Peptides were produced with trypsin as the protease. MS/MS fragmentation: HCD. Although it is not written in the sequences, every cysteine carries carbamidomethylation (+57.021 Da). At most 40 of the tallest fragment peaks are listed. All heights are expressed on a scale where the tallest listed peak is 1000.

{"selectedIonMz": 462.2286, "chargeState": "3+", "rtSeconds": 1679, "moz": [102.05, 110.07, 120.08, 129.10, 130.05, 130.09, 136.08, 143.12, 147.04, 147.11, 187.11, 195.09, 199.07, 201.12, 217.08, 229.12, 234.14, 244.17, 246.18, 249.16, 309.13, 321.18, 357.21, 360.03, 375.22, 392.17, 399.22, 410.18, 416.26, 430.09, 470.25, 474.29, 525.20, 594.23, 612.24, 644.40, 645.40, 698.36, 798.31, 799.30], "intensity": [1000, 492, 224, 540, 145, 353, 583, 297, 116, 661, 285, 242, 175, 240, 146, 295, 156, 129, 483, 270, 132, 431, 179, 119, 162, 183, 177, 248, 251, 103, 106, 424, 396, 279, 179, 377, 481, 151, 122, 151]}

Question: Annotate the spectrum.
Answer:
ion	m/z
y1+	147.11
y2+	246.18
y3+	375.22
y4+	474.29
y6+	644.40
b2+	195.09
b3+	309.13
b4+	410.18
b5+	525.20
b6+	612.24
b8+	798.31
y1-H2O+	129.10
y1-NH3+	130.09
y3-H2O+	357.21
b4-H2O+	392.17
b6-H2O+	594.23
internal TD-H2O	199.07
internal VE-CO	201.12
internal TD	217.08
internal VE	229.12
internal EGIV	399.22
imm(E)	102.05
imm(H)	110.07

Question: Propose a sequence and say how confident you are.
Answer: HGNTDSEGIVEVK
Confidence: 99%

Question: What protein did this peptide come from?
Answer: Complement factor I (CFI, P05156), residues 118 to 130.